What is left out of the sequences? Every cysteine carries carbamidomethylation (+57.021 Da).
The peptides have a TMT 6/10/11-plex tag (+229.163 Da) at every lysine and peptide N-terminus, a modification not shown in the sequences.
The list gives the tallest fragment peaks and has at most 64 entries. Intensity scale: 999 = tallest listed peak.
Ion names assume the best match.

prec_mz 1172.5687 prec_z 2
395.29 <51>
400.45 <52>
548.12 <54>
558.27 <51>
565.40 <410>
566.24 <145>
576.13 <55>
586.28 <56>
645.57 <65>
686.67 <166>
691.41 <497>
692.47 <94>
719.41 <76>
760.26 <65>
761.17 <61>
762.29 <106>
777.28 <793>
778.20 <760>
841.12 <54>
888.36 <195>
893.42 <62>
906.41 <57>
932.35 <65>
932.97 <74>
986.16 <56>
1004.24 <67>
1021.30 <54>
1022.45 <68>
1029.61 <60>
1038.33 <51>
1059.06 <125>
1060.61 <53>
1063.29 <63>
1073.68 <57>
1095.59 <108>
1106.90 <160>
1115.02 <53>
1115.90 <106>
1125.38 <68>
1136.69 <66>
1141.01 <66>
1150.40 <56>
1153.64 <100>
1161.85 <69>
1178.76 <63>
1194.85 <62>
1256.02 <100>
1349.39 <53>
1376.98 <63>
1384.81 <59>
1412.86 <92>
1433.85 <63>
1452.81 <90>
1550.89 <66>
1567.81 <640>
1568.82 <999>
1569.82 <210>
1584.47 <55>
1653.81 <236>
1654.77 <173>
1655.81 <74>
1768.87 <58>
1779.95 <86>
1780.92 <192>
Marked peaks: y4 (565.40) | y6 (777.28) | y11 (1412.86) | y14 (1653.81) | y15 (1768.87) | y17²⁺ (1022.45) | b4 (691.41) | b5 (762.29) | b8 (1095.59) | b11 (1452.81) | b12 (1567.81) | b14 (1779.95) | b3-H2O (558.27) | b12-NH3 (1550.89) | y4 13C (566.24) | b4 13C (692.47) | y14 13C (1654.77)
Putative IDs:
1. AFQDAGLYVEEDPDNYLR (99%)
Modifications: only the fixed ones; Chemical formula: C102[13C]4H155N24[15N]O35; Mass error: +0.3 ppm; Share of listed intensity explained: 41%; Bond coverage: 9 of 17; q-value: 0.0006; Protein match: Activating signal cointegrator 1 complex subunit 1 (PAPYR_4203, A0ABQ8UKS3); Location: 263-280; Organism: Paratrimastix pyriformis; Order not shown by the fragments: F2-Q3, G6-L7, V9-E11, P13-D14, N15-R18

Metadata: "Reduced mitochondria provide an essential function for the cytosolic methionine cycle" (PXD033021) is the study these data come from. The sample was obtained from Paratrimastix pyriformis. Sample details: material: cells; tmt channels: differential centrifugation subcellular fractions (LOPIT). Proteins were cut into peptides with trypsin. Data were collected with CID fragmentation on Orbitrap Fusion. Fragment tolerance: 0.5 m/z.